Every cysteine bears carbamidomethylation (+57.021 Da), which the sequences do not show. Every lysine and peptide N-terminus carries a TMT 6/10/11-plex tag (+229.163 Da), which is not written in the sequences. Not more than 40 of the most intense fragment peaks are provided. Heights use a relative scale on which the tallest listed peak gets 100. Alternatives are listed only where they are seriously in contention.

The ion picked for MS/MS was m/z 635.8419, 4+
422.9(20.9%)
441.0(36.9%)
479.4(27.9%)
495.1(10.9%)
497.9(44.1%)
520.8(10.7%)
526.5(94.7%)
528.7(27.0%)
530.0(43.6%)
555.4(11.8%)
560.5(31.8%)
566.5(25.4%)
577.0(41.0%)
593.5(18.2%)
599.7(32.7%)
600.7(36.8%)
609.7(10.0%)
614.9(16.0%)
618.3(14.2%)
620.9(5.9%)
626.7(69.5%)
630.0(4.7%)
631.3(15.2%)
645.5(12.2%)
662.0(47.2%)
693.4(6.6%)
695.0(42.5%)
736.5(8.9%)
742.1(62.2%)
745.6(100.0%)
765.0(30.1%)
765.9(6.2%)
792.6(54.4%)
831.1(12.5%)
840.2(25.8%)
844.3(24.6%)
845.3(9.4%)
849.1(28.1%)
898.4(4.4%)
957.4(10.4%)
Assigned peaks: y4 530.0 | y8^2 497.9 | y10^2 577.0 | y11^2 626.7 | y12^2 662.0 | y13^2 742.1 | y13^3 495.1 | y14^2 792.6 | y14^3 528.7 | y15^2 849.1 | y15^3 566.5 | y16^2 898.4 | b6 844.3 | b10^2 645.5 | b11^2 695.0 | b12^2 745.6 | b14^2 831.1 | b12-18^2 736.5 | b13-18^2 765.0 | b7 or b16^2 957.4 | b6 13C 845.3
Sequence: EGDTLVLTCAVTGNPRPNQIR
Conf.: 0.99
PTMs: only the fixed ones
Molecular formula: C104[13C]4H183N32[15N]O35S
Calculated mass: 2539.3380 Da
Bond coverage: 11 of 20
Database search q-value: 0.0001
Species: Mus musculus
Residues the ladder does not order: E1-L5, P15-P17, N18-R21

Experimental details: In terms of species, the sample is from Mus musculus. Proteins were proteolysed with trypsin. How were the ions fragmented? By CID. Fragment masses are of low resolution, good to about 0.5 m/z.